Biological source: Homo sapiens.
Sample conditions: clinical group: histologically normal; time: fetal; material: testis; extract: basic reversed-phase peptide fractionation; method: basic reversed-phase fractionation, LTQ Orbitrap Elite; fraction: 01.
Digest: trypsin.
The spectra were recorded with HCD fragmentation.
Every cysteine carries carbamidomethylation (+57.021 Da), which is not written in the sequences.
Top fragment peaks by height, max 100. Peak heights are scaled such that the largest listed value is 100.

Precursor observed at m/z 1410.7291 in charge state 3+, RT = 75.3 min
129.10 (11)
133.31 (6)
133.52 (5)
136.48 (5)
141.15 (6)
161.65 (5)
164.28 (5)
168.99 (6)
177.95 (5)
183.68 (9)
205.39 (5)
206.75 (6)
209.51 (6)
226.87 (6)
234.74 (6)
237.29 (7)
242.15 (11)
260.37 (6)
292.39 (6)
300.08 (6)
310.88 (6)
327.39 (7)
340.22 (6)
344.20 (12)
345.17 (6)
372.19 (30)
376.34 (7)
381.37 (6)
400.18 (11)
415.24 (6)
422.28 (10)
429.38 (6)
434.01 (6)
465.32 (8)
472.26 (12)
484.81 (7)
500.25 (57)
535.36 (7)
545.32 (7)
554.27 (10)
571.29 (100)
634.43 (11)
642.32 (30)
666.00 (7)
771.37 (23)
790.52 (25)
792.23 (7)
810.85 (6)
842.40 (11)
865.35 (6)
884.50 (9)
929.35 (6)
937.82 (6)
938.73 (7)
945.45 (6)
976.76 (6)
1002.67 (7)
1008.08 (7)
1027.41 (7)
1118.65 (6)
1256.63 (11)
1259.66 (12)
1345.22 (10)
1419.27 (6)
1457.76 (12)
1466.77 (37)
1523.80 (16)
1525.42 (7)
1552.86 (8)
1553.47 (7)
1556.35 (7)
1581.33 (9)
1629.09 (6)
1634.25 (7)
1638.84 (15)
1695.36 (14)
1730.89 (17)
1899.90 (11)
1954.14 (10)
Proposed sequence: (-17.03)-QFLQAAEAIDDIPFGITSNSDVFSKYQLDKDGVVLFKK [fairly high, 90%]
Modifications: cyclisation to pyroglutamate on the N-terminus
Bonds covered: 14 of 37
Source protein: Protein disulfide-isomerase (P4HB, P07237)
Organism: Homo sapiens
Interpreted peaks: {"571.29": "b(5)", "500.25": "b(4)", "1466.77": "y(26)^2+", "372.19": "b(3)", "642.32": "b(6)", "790.52": "y(7)", "771.37": "b(7)", "1457.76": "y(26)-H2O^2+", "472.26": "a(4)", "1259.66": "y(22)^2+", "344.20": "a(3)", "129.10": "y(1)-H2O", "242.15": "LQ internal", "842.40": "b(8)", "400.18": "QAAE internal", "634.43": "y(5)", "422.28": "y(3)", "554.27": "b(5)-NH3", "884.50": "y(15)^2+", "1552.86": "y(13)", "535.36": "y(4)", "415.24": "IPFG internal"}